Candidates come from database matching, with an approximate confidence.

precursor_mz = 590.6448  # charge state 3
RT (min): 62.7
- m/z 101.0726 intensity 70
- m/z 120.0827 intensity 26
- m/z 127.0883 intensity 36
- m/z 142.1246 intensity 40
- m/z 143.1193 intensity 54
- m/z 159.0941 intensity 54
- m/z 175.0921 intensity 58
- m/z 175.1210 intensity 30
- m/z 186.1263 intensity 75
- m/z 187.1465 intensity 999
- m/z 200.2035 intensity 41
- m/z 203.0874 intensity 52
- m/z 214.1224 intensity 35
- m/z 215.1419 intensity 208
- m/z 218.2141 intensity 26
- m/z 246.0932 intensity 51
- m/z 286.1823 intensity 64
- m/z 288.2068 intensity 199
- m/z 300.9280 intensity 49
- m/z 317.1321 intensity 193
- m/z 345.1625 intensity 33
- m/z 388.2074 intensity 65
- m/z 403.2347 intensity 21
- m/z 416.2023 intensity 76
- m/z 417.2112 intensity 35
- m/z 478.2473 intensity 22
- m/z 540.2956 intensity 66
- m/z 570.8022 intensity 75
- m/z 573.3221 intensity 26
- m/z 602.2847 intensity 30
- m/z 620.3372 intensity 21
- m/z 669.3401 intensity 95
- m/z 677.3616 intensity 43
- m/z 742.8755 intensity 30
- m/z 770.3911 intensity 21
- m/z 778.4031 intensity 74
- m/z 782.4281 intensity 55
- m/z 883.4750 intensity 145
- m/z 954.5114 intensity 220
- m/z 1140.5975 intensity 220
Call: TIAMNVWATIEHDLR
Confidence in the match: 99%
PTMs: none
Molecular formula: C78H124N22O23S
Precursor mass error: +11.0 ppm
Share of listed intensity explained: 85%
Residues the ladder does not order: T1-I2
Peaks accounted for:
175.1210: y1
288.2068: y2
403.2347: y3
540.2956: y4
669.3401: y5
782.4281: y6
883.4750: y7
954.5114: y8
1140.5975: y9
570.8022: y9 2+
620.3372: y10 2+
677.3616: y11 2+
742.8755: y12 2+
778.4031: y13 2+
215.1419: b2
286.1823: b3
187.1465: a2
175.0921: internal AM-CO
186.1263: internal NV-CO
203.0874: internal AM
214.1224: internal NV
246.0932: internal MN
317.1321: internal AMN
345.1625: internal MNV
416.2023: internal AMNV
159.0941: imm. W

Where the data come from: Conditions of this sample: material: bacterial cells; medium: meat simulation medium; time: exponential growth phase. The enzyme used for digestion was trypsin. Data were collected with HCD fragmentation on Q Exactive HF-X.